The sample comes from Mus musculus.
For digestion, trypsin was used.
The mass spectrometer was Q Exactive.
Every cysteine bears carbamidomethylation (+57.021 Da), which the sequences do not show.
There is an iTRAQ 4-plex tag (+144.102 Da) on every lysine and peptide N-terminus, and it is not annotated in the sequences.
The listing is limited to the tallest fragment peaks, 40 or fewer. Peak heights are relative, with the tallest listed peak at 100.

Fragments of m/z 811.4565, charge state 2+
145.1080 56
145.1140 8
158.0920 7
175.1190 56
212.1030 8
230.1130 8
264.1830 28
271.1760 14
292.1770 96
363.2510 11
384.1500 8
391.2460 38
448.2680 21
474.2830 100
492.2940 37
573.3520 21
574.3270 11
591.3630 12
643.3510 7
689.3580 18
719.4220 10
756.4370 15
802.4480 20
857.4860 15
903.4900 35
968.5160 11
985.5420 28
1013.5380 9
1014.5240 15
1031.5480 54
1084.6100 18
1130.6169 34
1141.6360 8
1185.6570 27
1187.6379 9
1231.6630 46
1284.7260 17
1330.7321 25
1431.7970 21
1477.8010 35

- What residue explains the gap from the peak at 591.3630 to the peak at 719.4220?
  Subtraction gives 128.0590, which matches the residue mass of glutamine (Q) (128.0586).

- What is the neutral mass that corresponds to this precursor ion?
  1620.898 Da, obtained as 2 × (m/z − 1.00728).

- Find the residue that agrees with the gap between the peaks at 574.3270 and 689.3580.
  Subtraction gives 115.0310, which matches the residue mass of serine (S) with formylation (115.0269).

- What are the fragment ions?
  m/z 145.1080: intact tag
m/z 158.0920: y1-NH3
m/z 175.1190: y1
m/z 212.1030: int(QT-H2O)
m/z 230.1130: int(QT)
m/z 264.1830: a1
m/z 271.1760: y2-NH3
m/z 292.1770: b1
m/z 363.2510: a2
m/z 391.2460: b2
m/z 474.2830: b3-H2O
m/z 492.2940: b3
m/z 573.3520: b4-H2O
m/z 574.3270: y6
m/z 591.3630: b4
m/z 689.3580: y7
m/z 719.4220: b5
m/z 802.4480: y8
m/z 903.4900: y9
m/z 1013.5380: y10-H2O
m/z 1014.5240: y10-NH3
m/z 1031.5480: y10
m/z 1130.6169: y11
m/z 1231.6630: y12
m/z 1330.7321: y13

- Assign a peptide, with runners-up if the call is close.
  #1 FVTVQTIS[Formyl]GTGALR	good, 85%
#2 something else	speculative, 15%